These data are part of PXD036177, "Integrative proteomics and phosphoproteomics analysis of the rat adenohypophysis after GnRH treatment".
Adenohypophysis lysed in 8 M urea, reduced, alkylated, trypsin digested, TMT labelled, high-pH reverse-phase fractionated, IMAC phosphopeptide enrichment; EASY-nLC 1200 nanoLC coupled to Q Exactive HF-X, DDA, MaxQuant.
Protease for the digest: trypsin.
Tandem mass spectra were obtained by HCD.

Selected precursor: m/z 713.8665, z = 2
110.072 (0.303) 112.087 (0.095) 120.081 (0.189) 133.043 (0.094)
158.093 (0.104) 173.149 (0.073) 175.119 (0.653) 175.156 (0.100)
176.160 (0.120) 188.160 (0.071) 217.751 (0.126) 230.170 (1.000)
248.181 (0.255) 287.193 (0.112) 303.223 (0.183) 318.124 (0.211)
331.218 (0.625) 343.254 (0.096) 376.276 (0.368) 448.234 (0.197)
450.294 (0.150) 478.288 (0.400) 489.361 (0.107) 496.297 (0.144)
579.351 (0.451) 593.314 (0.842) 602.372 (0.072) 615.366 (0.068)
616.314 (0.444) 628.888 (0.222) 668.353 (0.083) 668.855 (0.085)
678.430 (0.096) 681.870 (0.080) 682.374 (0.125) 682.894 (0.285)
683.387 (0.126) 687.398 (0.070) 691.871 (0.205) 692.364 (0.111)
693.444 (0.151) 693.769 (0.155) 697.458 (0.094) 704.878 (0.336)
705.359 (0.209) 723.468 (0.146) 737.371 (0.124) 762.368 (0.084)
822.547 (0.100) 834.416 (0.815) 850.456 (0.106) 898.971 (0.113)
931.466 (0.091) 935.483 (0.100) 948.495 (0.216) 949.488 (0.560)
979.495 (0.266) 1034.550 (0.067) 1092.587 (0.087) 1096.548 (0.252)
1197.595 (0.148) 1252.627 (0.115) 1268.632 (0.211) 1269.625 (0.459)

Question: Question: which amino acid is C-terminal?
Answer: Arginine, written R.

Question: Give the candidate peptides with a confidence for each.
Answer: (+229.16)-TFN(+0.98)GSIELC(+57.02)R [0.99]

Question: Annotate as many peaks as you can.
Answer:
imm. R-NH3 112.087
imm. F 120.081
imm. C(cam) 133.043
y1-NH3 158.093
y1 175.119
cleaved tag 230.170
a1 303.223
y2-NH3 318.124
b1 331.218
y3 448.234
a2 450.294
b2 478.288
b3 593.314
precursor-NH3^2 705.359
b5 737.371
y7 834.416
b6 850.456
b7 979.495
b8 1092.587
b9 1252.627